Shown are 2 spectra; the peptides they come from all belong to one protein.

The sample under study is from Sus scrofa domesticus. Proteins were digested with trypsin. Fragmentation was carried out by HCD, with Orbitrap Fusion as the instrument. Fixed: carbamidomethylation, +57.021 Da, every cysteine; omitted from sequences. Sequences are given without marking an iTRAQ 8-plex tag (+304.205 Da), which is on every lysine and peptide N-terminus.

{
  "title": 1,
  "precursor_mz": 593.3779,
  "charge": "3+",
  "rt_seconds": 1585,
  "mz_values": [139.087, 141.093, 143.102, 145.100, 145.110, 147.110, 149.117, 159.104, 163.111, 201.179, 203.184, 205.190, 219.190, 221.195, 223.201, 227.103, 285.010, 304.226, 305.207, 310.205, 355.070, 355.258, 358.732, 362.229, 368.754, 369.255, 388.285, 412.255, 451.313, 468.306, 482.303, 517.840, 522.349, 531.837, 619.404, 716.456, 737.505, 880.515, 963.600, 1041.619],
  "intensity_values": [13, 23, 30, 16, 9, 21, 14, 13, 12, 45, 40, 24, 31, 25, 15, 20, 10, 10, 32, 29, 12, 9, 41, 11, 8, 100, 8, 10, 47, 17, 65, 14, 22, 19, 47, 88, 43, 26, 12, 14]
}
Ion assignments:
| m/z | ion |
|---|---|
| 369.255 | b1++ |
| 716.456 | y4+ |
| 482.303 | b3++ |
| 451.313 | y1+ |
| 619.404 | y3+ |
| 737.505 | b1+ |
| 358.732 | y4++ |
| 310.205 | y3++ |
| 522.349 | y2+ |
| 227.103 | int. PE |
| 531.837 | b4++ |
| 1041.619 | y7+ |
| 963.600 | b3+ |
Rank 1: KPEVPPAK
Match confidence: 99%
Next best: none found

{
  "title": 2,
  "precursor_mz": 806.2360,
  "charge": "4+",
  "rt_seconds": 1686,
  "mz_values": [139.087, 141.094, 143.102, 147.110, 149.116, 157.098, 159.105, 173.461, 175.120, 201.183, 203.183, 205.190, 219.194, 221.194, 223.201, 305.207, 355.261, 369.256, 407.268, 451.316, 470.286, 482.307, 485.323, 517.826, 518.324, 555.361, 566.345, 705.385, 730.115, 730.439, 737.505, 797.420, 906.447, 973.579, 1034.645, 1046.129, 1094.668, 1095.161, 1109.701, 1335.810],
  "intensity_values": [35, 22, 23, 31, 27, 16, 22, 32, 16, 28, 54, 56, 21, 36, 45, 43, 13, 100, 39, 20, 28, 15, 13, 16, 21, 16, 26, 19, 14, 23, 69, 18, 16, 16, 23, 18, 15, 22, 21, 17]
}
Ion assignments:
| m/z | ion |
|---|---|
| 369.256 | b1++ |
| 737.505 | b1+ |
| 566.345 | b5++ |
| 1034.645 | b4+ |
| 1095.161 | y11++ iso1 |
| 1109.701 | y4+ |
| 451.316 | y1+ |
| 1046.129 | y10++ |
| 1335.810 | y6+ |
| 555.361 | y4++ |
| 517.826 | b4++ |
| 482.307 | b3++ |
| 1094.668 | y11++ |
| 730.115 | y11+++ |
Rank 1: KPEAPPPKEPEPEKK
Match confidence: 99%
Next best: none found

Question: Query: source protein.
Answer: Titin (A0A480SN35).